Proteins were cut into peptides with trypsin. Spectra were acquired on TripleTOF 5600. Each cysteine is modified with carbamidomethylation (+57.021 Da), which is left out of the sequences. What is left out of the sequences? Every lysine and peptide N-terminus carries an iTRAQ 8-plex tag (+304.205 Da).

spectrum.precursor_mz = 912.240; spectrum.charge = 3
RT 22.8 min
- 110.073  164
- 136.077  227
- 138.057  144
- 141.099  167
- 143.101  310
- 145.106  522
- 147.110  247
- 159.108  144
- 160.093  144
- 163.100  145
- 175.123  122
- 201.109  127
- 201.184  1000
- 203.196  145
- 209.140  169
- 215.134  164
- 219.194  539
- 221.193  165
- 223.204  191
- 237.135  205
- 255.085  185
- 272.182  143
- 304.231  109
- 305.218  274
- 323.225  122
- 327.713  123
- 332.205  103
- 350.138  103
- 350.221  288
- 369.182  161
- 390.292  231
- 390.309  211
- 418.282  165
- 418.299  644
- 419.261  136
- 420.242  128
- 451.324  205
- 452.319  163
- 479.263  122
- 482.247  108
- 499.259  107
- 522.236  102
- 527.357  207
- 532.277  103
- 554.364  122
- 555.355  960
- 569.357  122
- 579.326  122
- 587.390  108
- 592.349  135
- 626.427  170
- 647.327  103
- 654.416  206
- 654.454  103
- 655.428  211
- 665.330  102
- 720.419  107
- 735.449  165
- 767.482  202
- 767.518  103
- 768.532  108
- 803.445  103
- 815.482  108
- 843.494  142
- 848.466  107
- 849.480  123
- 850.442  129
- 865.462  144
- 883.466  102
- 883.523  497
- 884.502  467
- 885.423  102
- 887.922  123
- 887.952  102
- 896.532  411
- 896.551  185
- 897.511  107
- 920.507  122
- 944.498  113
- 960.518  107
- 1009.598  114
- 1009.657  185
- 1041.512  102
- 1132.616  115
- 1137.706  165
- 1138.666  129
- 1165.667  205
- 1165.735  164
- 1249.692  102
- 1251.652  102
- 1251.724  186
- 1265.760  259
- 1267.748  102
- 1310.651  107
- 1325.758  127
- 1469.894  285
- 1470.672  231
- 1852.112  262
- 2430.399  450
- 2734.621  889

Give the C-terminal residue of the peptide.
That is lysine (K).

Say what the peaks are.
110.073	imm. H
327.713	b(3)^2
350.221	y(3)^2
390.309	a(1)
418.299	b(1)
451.324	y(1)
479.263	int HVIE
527.357	a(2)
555.355	b(2)
569.357	b(8)^2
626.427	a(3)
654.416	b(3)
735.449	y(8)^2
767.518	b(4)
883.523	y(5)
896.551	b(5)
1009.598	b(14)-H2O^2
1137.706	b(8)
1265.760	b(9)
1469.894	y(8)
1852.112	b(12)

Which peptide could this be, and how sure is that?
LHVIELGAQPGKPSFTK (prob. 0.99)

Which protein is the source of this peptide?
Clathrin heavy chain (Ahy_A07g031850, A0A445C5B9), residues 242 to 258; it is shared, with other genes numbering 2.